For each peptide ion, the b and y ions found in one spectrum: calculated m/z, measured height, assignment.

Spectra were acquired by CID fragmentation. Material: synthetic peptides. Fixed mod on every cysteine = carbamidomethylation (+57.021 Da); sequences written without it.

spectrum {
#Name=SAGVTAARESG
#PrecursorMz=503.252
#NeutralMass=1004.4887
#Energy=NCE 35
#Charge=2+
159.076(4) [b2], 163.071(2) [y2], 216.098(12) [b3], 292.114(3) [y3], 315.166(40) [b4], 346.172(4) [y7++], 416.214(16) [b5], 422.220(4) [b9++],
424.217(11) [y9++], 448.215(13) [y4], 459.736(3) [y10++], 465.736(44) [b10++], 487.251(14) [b6], 519.252(27) [y5], 558.288(6) [b7], 590.289(25) [y6],
691.337(100) [y7], 714.389(10) [b8], 790.405(4) [y8], 843.432(11) [b9], 847.427(21) [y9]
}

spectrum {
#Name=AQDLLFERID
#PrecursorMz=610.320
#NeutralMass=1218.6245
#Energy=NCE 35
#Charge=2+
200.103(8) [b2], 247.129(8) [y2], 315.130(19) [b3], 403.230(27) [y3], 428.214(20) [b4], 453.258(4) [y7++], 487.259(71) [b8++], 510.772(1) [y8++],
532.273(41) [y4], 541.298(41) [b5], 543.801(75) [b9++], 574.801(7) [y9++], 679.341(100) [y5], 688.366(15) [b6], 792.425(51) [y6], 817.409(14) [b7],
905.509(14) [y7], 973.510(37) [b8], 1020.536(45) [y8], 1086.594(3) [b9]
}

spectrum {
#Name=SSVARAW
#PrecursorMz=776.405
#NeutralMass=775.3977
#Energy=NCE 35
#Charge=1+
274.140(5) [b3], 276.134(4) [y2], 345.177(11) [b4], 432.235(5) [y3], 501.278(100) [b5], 503.272(6) [y4], 572.315(49) [b6], 602.341(6) [y5],
689.373(1) [y6]
}